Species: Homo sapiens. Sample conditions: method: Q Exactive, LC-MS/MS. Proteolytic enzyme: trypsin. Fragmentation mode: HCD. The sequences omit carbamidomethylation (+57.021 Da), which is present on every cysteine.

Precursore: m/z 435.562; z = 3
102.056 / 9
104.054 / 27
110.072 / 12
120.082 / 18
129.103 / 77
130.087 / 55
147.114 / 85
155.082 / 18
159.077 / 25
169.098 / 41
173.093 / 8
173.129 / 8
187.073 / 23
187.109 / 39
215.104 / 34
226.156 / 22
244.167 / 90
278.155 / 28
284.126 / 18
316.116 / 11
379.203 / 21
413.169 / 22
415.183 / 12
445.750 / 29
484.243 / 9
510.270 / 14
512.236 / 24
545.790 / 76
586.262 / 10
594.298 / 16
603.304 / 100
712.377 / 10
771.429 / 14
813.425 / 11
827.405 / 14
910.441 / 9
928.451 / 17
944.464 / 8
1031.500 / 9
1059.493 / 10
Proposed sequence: VDAENRLQTMK
Probability: 0.99
Theoretical neutral mass: 1303.6554 Da
Intensity explained: 63%
Protein match: Prelamin-A/C (LMNA, P02545)
Protein's organism: Homo sapiens
Measured neutral mass: 1303.664 Da
Residues the ladder does not order: N5-Q8
Peaks accounted for: imm(E) 102.056; imm(M) 104.054; y1-H2O 129.103; y1-NH3 130.087; y1 147.114; DA-CO internal 159.077; DA internal 187.073; a2 187.109; b2 215.104; y2 278.155; DAE internal 316.116; y3 379.203; b4 415.183; y7²⁺ 445.750; y8²⁺ 510.270; y9²⁺ 545.790; y10-H2O²⁺ 594.298; y10²⁺ 603.304